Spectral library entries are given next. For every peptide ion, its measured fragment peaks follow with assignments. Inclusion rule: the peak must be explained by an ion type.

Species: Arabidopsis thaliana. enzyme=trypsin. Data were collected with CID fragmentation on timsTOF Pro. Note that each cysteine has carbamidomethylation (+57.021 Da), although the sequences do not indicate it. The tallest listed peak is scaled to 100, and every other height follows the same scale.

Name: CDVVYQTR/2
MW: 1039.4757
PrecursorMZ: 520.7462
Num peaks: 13
276.070 18 b(2)
347.142 15 a(3)
357.128 8 b(3)-H2O
375.137 25 b(3)
387.206 5 y(3)-NH3
391.202 6 internal VYQ
404.235 6 y(3)
512.242 5 prec-NH3²⁺
512.746 6 prec-NH3²⁺ iso1
567.297 100 y(4)
666.366 72 y(5)
765.439 53 y(6)
880.468 34 y(7)
Chance of being right: 99%

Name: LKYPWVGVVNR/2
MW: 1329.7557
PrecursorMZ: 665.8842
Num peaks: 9
242.191 14 b(2)
388.233 38 y(3)
405.258 62 b(3)
463.776 100 y(8)²⁺
544.321 60 y(5)
643.397 68 y(6)
829.476 39 y(7)
926.506 10 y(8)
1089.608 26 y(9)
Chance of being right: 99%

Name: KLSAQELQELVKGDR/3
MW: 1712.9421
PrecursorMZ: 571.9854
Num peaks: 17
347.175 5 y(3)
385.719 3 b(7)²⁺
399.737 7 y(7)-H2O²⁺
457.253 3 y(4)-H2O
458.238 3 y(4)-NH3
475.273 19 y(4)
566.315 20 prec-NH3³⁺
574.336 28 y(5)
687.420 20 y(6)
693.372 4 y(12)²⁺
712.907 5 b(13)²⁺
793.436 9 y(14)²⁺
799.427 4 y(7)-NH3
944.523 12 y(8)
1314.727 22 y(11)
1472.793 31 y(13)
1713.972 100 prec
Chance of being right: 99%